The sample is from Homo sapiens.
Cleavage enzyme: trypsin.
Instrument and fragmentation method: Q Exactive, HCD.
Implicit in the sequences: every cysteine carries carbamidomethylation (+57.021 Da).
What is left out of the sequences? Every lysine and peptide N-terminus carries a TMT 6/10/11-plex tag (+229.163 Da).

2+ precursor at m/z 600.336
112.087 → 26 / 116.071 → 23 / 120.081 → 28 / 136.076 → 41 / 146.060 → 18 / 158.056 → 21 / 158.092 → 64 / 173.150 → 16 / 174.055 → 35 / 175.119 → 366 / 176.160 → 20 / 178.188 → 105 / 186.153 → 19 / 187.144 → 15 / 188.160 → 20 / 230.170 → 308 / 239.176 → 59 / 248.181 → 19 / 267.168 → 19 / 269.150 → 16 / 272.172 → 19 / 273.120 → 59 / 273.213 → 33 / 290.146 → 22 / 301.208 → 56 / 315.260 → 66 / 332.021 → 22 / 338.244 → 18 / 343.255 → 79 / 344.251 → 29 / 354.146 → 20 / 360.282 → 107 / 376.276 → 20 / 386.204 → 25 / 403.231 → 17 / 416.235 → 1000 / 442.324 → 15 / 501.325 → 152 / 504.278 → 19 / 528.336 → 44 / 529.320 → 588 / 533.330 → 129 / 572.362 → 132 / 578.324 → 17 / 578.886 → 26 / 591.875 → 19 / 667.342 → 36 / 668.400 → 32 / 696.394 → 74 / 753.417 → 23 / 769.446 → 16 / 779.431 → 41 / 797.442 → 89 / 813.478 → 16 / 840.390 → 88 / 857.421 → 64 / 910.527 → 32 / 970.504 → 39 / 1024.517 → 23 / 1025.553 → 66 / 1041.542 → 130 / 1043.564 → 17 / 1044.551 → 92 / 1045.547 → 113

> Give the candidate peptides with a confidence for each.
LW(kyn)YTLDR
Confidence in the match: 0.90
Also possible: -

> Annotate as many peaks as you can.
175.12: y1, 290.15: y2, 403.23: y3, 504.28: y4, 667.34: y5, 857.42: y6, 343.26: b1, 533.33: b2, 696.39: b3, 797.44: b4, 910.53: b5, 1025.55: b6, 158.09: y1-NH3, 273.12: y2-NH3, 386.20: y3-NH3, 840.39: y6-NH3, 779.43: b4-H2O, 315.26: a1, 668.40: a3, 769.45: a4, 112.09: R-NH3 immonium, 136.08: Y immonium, 230.17: intact tag

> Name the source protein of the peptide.
NADH-cytochrome b5 reductase 2 (CYB5R2, Q6BCY4), residues 210 to 216; the same sequence is also encoded elsewhere (other genes: 1).